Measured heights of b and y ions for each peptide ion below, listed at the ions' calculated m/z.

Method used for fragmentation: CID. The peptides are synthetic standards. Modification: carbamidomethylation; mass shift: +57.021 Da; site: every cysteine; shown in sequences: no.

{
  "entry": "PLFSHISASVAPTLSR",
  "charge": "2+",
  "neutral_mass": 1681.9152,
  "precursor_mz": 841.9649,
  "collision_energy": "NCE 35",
  "mz": [358.2125, 427.2320, 445.2445, 476.2827, 555.8007, 573.3355, 582.3035, 619.8462, 644.3726, 654.8510, 663.3622, 695.3875, 711.3930, 736.8964, 743.4410, 754.9090, 782.4196, 793.4385, 830.4730, 853.4567, 901.5101, 940.4887, 988.5422, 1039.5571, 1101.6262, 1110.5942, 1238.6852, 1308.6947, 1325.7172, 1421.7787, 1472.7856, 1508.8108],
  "intensity": [3, 2, 2, 1, 3, 29, 25, 4, 31, 4, 3, 46, 2, 9, 11, 2, 11, 4, 26, 8, 19, 7, 100, 10, 40, 26, 13, 2, 9, 2, 2, 2],
  "ion": ["b3+", "b8++", "b4+", "y4+", "b11++", "y5+", "b5+", "y12++", "y6+", "b13++", "y13++", "b6+", "b14++", "y14++", "y7+", "b15++", "b7+", "y15++", "y8+", "b8+", "y9+", "b9+", "y10+", "b10+", "y11+", "b11+", "y12+", "b13+", "y13+", "b14+", "y14+", "b15+"]
}

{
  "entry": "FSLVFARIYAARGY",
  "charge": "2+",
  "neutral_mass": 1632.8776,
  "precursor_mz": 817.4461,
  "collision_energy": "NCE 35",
  "mz": [235.1077, 348.1918, 395.2037, 447.2602, 466.2408, 485.2669, 520.7855, 537.2780, 549.3107, 584.8293, 594.3286, 620.3478, 643.8538, 665.3657, 698.3984, 700.3413, 726.9092, 743.9119, 813.4254, 821.4669, 934.5509, 969.5265, 1040.5636, 1097.6143, 1168.6514, 1187.6320, 1239.6885, 1395.7896],
  "intensity": [2, 8, 6, 4, 5, 4, 8, 16, 4, 2, 7, 4, 7, 11, 100, 31, 34, 11, 5, 7, 11, 19, 5, 26, 17, 5, 19, 1],
  "ion": ["b2+", "b3+", "y3+", "b4+", "y4+", "y8++", "y9++", "y5+", "b9++", "b10++", "b5+", "b11++", "y11++", "b6+", "b12++", "y6+", "b13++", "y13++", "y7+", "b7+", "b8+", "y8+", "y9+", "b9+", "b10+", "y10+", "b11+", "b12+"]
}

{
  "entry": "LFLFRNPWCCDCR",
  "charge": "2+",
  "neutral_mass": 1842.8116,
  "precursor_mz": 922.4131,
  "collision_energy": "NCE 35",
  "mz": [335.1496, 374.2438, 450.1765, 521.3123, 527.1886, 610.2072, 617.8131, 662.2606, 677.4133, 735.7948, 770.2379, 791.4563, 792.3369, 835.3572, 865.8710, 888.5090, 956.3171, 1053.3699, 1074.5884, 1167.4128, 1234.6190, 1394.6497, 1509.6766, 1669.7073],
  "intensity": [58, 2, 2, 1, 1, 4, 2, 3, 13, 2, 8, 21, 9, 2, 2, 4, 3, 26, 9, 14, 3, 1, 100, 2],
  "ion": ["y2+", "b3+", "y3+", "b4+", "y7++", "y4+", "b9++", "y9++", "b5+", "y10++", "y5+", "b6+", "y11++", "b12++", "y12++", "b7+", "y6+", "y7+", "b8+", "y8+", "b9+", "b10+", "b11+", "b12+"]
}

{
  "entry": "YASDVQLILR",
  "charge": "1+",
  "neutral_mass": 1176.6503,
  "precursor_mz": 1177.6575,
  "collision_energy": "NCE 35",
  "mz": [437.1667, 514.3712, 536.2351, 642.4297, 664.2937, 741.4981, 777.3777, 856.5251, 890.4618, 943.5571, 1003.5459],
  "intensity": [2, 2, 1, 3, 2, 100, 4, 3, 4, 2, 2],
  "ion": ["b4+", "y4+", "b5+", "y5+", "b6+", "y6+", "b7+", "y7+", "b8+", "y8+", "b9+"]
}

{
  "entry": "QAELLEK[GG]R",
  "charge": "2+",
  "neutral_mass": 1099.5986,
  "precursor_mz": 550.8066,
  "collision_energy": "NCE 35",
  "mz": [175.1190, 200.1030, 329.1456, 330.1954, 386.7374, 417.2568, 442.2296, 451.2587, 486.7773, 546.2994, 555.3137, 659.3835, 684.3563, 772.4676, 901.5101, 926.4942, 972.5472],
  "intensity": [13, 5, 9, 3, 19, 100, 20, 10, 1, 9, 4, 87, 8, 26, 21, 4, 2],
  "ion": ["y1+", "b2+", "b3+", "y4++", "y5++", "y2+", "b4+", "y6++", "y7++", "y3+", "b5+", "y4+", "b6+", "y5+", "y6+", "b7+", "y7+"]
}

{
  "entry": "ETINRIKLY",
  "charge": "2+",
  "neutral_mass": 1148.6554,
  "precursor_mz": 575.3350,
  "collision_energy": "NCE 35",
  "mz": [182.0812, 295.1652, 403.7478, 423.2602, 428.2560, 458.2245, 460.2898, 484.7980, 510.8137, 536.3442, 614.3256, 692.4454, 727.4097, 806.4883, 855.5047, 919.5724, 968.5887],
  "intensity": [3, 18, 1, 8, 4, 2, 7, 100, 11, 3, 6, 4, 14, 7, 35, 4, 2],
  "ion": ["y1+", "y2+", "y6++", "y3+", "b7++", "b4+", "y7++", "b8++", "y8++", "y4+", "b5+", "y5+", "b6+", "y6+", "b7+", "y7+", "b8+"]
}

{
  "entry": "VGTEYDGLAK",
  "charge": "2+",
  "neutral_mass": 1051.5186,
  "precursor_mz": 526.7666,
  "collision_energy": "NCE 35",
  "mz": [157.0972, 218.1499, 258.1448, 331.2340, 387.1874, 388.2554, 398.1978, 448.7216, 477.2324, 503.2824, 665.2777, 666.3457, 795.3883, 835.3832, 896.4360, 906.4203, 953.4575],
  "intensity": [8, 8, 15, 7, 21, 18, 9, 100, 83, 21, 19, 48, 38, 11, 47, 9, 41],
  "ion": ["b2+", "y2+", "b3+", "y3+", "b4+", "y4+", "y7++", "y8++", "y9++", "y5+", "b6+", "y6+", "y7+", "b8+", "y8+", "b9+", "y9+"]
}

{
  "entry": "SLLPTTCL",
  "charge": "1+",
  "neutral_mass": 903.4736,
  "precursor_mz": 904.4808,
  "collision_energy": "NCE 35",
  "mz": [292.1326, 393.1802, 591.2807, 613.3555, 704.3647, 773.3862],
  "intensity": [1, 4, 100, 8, 20, 8],
  "ion": ["y2+", "y3+", "y5+", "b6+", "y6+", "b7+"]
}

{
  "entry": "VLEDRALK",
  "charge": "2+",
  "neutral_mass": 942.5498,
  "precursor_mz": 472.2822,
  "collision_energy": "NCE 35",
  "mz": [147.1128, 213.1598, 244.1712, 260.1969, 301.6847, 331.2340, 342.2024, 366.2060, 399.2294, 422.7480, 457.2293, 487.3351, 602.3621, 613.3304, 684.3675, 731.4046, 797.4516, 844.4887],
  "intensity": [10, 28, 4, 3, 3, 3, 5, 17, 2, 70, 16, 34, 29, 4, 12, 100, 58, 11],
  "ion": ["y1+", "b2+", "y4++", "y2+", "y5++", "y3+", "b3+", "y6++", "b7++", "y7++", "b4+", "y4+", "y5+", "b5+", "b6+", "y6+", "b7+", "y7+"]
}

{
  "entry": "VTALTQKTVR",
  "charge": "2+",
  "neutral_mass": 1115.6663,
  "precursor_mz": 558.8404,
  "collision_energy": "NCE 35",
  "mz": [175.1190, 201.1234, 272.1605, 274.1874, 366.7218, 375.2350, 385.2445, 423.2638, 458.7823, 471.7846, 486.2922, 503.3300, 509.3062, 614.3508, 631.3886, 732.4363, 742.4457, 843.4935, 845.5203, 916.5574, 942.5618, 1017.6051],
  "intensity": [6, 5, 8, 5, 9, 24, 5, 24, 100, 2, 4, 23, 81, 7, 31, 83, 4, 4, 21, 37, 7, 2],
  "ion": ["y1+", "b2+", "b3+", "y2+", "y6++", "y3+", "b4+", "y7++", "y8++", "b9++", "b5+", "y4+", "y9++", "b6+", "y5+", "y6+", "b7+", "b8+", "y7+", "y8+", "b9+", "y9+"]
}

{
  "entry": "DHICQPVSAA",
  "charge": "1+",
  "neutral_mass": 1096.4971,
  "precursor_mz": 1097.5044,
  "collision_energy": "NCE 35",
  "mz": [366.1772, 444.2453, 526.2078, 572.3038, 654.2664, 732.3345, 751.3192, 845.4186, 850.3876, 937.4196, 982.4775, 1008.4567],
  "intensity": [12, 10, 10, 7, 81, 10, 5, 5, 60, 32, 16, 100],
  "ion": ["b3+", "y5+", "b4+", "y6+", "b5+", "y7+", "b6+", "y8+", "b7+", "b8+", "y9+", "b9+"]
}